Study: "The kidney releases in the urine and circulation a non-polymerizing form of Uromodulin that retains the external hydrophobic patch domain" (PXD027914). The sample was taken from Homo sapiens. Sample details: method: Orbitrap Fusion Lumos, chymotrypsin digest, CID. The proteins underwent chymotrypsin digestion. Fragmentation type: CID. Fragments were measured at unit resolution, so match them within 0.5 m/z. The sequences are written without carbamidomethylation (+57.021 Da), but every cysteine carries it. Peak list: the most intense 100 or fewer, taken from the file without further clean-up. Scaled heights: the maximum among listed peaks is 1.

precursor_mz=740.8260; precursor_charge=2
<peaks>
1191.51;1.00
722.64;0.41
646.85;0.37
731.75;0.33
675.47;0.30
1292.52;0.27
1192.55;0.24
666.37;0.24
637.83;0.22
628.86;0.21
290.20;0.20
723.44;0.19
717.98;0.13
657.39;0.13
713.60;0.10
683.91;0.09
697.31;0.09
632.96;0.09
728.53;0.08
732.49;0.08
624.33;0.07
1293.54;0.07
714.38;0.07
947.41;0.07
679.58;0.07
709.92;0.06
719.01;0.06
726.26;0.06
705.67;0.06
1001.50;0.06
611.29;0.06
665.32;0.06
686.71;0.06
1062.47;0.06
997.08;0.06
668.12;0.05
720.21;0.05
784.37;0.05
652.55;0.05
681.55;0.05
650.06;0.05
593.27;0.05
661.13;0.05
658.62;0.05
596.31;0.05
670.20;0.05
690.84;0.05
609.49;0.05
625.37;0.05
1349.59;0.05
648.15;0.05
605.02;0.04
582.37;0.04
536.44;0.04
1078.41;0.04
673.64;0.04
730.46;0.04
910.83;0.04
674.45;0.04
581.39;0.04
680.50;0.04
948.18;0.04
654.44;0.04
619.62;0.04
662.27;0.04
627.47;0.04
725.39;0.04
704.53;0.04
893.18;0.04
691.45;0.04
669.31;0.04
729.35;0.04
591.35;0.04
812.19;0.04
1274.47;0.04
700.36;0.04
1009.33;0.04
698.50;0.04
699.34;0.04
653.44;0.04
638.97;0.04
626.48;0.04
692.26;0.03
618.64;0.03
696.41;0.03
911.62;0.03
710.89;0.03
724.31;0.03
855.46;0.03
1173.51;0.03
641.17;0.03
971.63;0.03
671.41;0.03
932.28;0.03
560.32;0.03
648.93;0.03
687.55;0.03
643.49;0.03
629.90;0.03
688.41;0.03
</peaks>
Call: STTEDYDHEITGL, 99%
Modifications: none
Elemental formula: C62H93N15O27
Intensity explained: 43%
Bond coverage: 6 of 12
From protein: Pancreatic adenocarcinoma up-regulated factor (ZG16B, Q96DA0)
Residues: 29-41
Order taken from the database: S1-T3, D7-E9, I10-G12
Assignments:
| m/z | ion |
|---|---|
| 1191.51 | y10 |
| 646.85 | y11++ or b11++ |
| 731.75 | precursor-H2O++ |
| 675.47 | b12++ |
| 1292.52 | b11 or y11 |
| 1192.55 | y10 iso1 |
| 666.37 | b12-H2O++ |
| 637.83 | y11-H2O++ or b11-H2O++ |
| 290.20 | y3 or b3 |
| 697.31 | b6 |
| 947.41 | y8 |
| 1062.47 | y9 |
| 784.37 | y7 |
| 1349.59 | b12 |
| 1078.41 | b9 |
| 698.50 | b6 iso1 |